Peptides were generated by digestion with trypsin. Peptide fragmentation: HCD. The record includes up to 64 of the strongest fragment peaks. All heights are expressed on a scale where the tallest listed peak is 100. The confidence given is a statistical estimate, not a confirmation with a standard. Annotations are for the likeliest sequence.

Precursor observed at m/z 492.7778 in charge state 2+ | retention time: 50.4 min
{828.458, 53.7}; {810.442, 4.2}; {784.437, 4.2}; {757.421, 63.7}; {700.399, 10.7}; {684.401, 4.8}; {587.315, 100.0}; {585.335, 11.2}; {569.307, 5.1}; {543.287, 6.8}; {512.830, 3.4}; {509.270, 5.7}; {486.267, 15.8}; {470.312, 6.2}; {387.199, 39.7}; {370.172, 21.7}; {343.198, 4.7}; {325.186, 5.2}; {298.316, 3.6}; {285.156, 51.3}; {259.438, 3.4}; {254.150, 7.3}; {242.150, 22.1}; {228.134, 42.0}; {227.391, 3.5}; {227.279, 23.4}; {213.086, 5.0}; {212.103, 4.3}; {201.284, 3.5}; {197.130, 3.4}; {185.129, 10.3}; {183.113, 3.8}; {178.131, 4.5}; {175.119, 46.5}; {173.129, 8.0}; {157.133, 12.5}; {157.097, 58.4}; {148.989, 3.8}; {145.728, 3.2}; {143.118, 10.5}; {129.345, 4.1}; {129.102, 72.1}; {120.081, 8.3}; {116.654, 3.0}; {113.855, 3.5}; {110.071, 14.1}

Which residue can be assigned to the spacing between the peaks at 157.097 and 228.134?
A difference of 71.037 is observed; it matches alanine (A), residue mass 71.037.

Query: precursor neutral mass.
With 1.00728 as the proton mass, (m/z − 1.00728) × 2 = 983.541 Da.

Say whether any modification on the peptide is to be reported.
Yes (carbamylation on the N-terminus).

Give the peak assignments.
129.102: a1, 157.097: b1, 175.119: y1, 197.130: int VP, 213.086: int PD, 228.134: b2, 242.150: int AGI, 285.156: b3, 343.198: int AGIT, 370.172: y3-NH3, 387.199: y3, 486.267: y4, 569.307: y5-H2O, 587.315: y5, 700.399: y6, 757.421: y7, 810.442: b8, 828.458: y8

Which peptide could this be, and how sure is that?
#1 [Carbamyl]-LAGITVPDR 0.90

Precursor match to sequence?
By calculation the m/z is 492.7773, which means an error of +1.1 ppm.

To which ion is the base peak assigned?
At m/z 587.315 the ion is y5, which denotes the last 5 residues (TVPDR), charge 1+.

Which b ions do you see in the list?
b1, b2, b3 and b8.